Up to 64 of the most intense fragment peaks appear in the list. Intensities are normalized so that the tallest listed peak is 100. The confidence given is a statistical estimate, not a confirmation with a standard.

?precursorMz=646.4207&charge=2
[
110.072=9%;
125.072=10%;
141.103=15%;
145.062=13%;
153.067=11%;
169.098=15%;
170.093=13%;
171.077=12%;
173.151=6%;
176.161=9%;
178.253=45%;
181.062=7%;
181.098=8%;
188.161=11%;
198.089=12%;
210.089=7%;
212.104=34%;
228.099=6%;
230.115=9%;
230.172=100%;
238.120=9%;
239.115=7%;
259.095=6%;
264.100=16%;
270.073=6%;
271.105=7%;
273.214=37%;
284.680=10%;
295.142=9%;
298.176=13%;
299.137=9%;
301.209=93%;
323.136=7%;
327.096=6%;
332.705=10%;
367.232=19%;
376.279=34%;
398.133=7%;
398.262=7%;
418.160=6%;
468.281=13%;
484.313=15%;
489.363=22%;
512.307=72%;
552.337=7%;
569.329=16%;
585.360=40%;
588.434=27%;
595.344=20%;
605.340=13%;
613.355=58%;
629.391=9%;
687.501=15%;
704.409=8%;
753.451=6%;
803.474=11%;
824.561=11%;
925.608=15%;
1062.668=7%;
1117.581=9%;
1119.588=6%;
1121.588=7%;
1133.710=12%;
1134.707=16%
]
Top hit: (tmt)-HTHVVLK(tmt) (0.99)
Modified residues: a TMT 6/10/11-plex tag on the N-terminus and a TMT 6/10/11-plex tag on K7; Formula: C54[13C]8H104N14[15N]2O13; Monoisotopic mass: 1290.8178 Da; Cleavages seen: 6 of 6; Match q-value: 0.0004; Source protein: Formamidopyrimidine-DNA glycosylase (mutM, B8FU83); Location: 93-99; Species: Desulfitobacterium hafniense; Observed mass: 1290.827 Da; Stretches of unproven order: none
Explained peaks: 110.07 is imm(H); 230.17 is tag ion; 367.23 is b1; 376.28 is y1; 468.28 is b2; 489.36 is y2; 588.43 is y3; 605.34 is b3; 687.50 is y4; 704.41 is b4; 803.47 is b5; 824.56 is y5; 925.61 is y6

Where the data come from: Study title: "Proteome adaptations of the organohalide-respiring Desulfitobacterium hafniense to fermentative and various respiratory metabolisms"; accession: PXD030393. The sample was sourced from Desulfitobacterium hafniense DCB-2. Recorded for this sample: strain: DCB-2; material: cells; extract: OFF-Gel peptide fraction; fraction: 12. Digest: trypsin. Run on Orbitrap Fusion Lumos, fragmented with HCD.